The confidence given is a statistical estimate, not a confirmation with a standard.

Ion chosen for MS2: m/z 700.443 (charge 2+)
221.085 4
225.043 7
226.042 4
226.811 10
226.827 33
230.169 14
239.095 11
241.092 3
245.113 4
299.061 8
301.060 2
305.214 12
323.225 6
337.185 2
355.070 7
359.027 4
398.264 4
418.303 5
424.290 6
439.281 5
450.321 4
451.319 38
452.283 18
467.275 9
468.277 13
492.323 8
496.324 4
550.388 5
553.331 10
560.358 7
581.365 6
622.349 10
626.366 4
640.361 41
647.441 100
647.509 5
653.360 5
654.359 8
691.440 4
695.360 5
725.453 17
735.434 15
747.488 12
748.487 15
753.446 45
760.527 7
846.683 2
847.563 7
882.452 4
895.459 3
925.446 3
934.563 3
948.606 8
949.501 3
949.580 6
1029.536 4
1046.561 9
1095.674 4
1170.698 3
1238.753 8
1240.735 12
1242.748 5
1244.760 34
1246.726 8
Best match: (+304.21)-FTSIPVK(+304.21) (very strong, 99%)
Formula: C54[13C]14H112N10[15N]4O16
Theoretical neutral mass: 1398.8732 Da
Intensity explained: 50%
Backbone bonds with an ion: 6 of 6
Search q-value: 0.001
Residues the ladder does not order: none
Assigned peaks:
- 451.319: y1
- 550.388: y2
- 647.441: y3
- 760.527: y4
- 847.563: y5
- 948.606: y6
- 452.283: b1
- 553.331: b2
- 640.361: b3
- 753.446: b4
- 949.580: b6
- 622.349: b3-18
- 735.434: b4-18
- 725.453: a4
- 691.440: parent-18(2+)
- 305.214: intact tag

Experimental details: Protease: trypsin. Mass spectrometer used: Orbitrap Fusion Lumos.